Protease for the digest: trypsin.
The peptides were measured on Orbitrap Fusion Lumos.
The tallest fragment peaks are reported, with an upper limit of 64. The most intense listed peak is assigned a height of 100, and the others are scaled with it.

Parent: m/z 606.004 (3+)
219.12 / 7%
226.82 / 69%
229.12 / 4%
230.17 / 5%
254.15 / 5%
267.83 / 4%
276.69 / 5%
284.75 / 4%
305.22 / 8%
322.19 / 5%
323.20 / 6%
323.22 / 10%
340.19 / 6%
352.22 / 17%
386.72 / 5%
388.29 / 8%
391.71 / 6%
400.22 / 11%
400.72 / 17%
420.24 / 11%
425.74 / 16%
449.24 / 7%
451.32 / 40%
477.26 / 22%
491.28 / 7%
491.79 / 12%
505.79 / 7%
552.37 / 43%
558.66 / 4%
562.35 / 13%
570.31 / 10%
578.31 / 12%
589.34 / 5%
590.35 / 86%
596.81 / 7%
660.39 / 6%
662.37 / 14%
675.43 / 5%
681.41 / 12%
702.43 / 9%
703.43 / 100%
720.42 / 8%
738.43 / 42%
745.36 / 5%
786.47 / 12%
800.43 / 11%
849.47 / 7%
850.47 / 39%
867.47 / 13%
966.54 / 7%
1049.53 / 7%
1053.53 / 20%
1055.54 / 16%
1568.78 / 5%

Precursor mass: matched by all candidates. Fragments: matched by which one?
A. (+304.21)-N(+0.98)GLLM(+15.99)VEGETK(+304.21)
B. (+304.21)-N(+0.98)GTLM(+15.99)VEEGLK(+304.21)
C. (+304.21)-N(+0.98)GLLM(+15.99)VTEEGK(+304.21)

Option A, (+304.21)-N(+0.98)GLLM(+15.99)VEGETK(+304.21). Matches (b and y ions) = 12 for A, 4 for B and 8 for C.

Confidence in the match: 99%
Fragment matches: 703.43 [b4], 590.35 [b3], 552.37 [y2], 738.43 [y4], 451.32 [y1], 850.47 [b5], 477.26 [b2], 562.35 [a3], 867.47 [y5], 681.41 [y3], 786.47 [b5-CH4SO], 420.24 [b1], 305.22 [intact tag], 720.42 [y4-H2O], 849.47 [y5-H2O], 966.54 [y6], 276.69 [y2^2], 229.12 [internal VE]